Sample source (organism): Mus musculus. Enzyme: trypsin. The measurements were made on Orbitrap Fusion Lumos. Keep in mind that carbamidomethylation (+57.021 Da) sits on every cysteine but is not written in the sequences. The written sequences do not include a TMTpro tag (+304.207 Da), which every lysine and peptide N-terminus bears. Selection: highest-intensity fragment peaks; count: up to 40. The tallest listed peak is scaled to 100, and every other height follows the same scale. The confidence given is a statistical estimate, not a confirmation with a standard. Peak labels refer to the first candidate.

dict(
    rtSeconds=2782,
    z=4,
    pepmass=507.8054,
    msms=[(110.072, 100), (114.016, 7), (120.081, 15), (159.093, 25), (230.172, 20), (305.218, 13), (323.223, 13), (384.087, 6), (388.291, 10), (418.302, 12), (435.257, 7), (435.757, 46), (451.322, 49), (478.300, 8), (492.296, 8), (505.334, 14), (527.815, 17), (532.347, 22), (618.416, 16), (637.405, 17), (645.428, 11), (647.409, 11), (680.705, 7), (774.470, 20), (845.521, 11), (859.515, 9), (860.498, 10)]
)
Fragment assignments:
110.072	H immonium
159.093	W immonium
305.218	intact tag
418.302	b1
435.757	b5++
451.322	y1
492.296	b6++
505.334	b2
527.815	b7++
618.416	b3
637.405	y2
Top hit: LSIHDIAHSLWK (0.99)
Modified residues: only the fixed ones
Formula: C82[13C]14H152N20[15N]4O23
Matched intensity: 63%
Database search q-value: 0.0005
Measured neutral mass: 2027.192 Da